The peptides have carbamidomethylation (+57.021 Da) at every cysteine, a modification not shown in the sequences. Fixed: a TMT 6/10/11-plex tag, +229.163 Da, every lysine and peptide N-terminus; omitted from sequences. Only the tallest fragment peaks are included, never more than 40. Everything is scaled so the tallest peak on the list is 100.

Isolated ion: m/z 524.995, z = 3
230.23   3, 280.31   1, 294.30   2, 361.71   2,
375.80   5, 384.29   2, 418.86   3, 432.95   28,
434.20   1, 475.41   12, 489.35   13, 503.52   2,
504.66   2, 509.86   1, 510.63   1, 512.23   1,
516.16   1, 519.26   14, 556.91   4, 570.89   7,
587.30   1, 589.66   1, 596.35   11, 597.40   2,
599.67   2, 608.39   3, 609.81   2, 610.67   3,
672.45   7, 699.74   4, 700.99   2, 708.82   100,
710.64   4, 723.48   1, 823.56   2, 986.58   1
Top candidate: KYNLYGK (very high, 98%)
Calculated mass: 1571.9644 Da; Bond coverage: 3 of 6; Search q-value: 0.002; Cleavage: one end was not made by the enzyme; Stretches of unproven order: Y2-L4, G6-K7
Peak identities: 432.95 [y2], 489.35 [b4^2+], 596.35 [y3], 570.89 [b5^2+], 294.30 [b1^2+], 597.40 [y3 13C]

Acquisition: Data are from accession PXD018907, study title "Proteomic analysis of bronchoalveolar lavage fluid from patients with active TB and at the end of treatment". Species: Homo sapiens. Recorded for this sample: material: bronchoalveolar lavage fluid supernatant; mixed groups: active TB pretreatment and end of treatment in one TMT set; extract: albumin and IgG depleted, C18 StageTip fractionated peptides; fraction: fraction 9. Peptides were generated by digestion with trypsin. Fragmentation by CID; spectra measured on Orbitrap Fusion Lumos. MS2 resolution: low (0.5 m/z tolerance).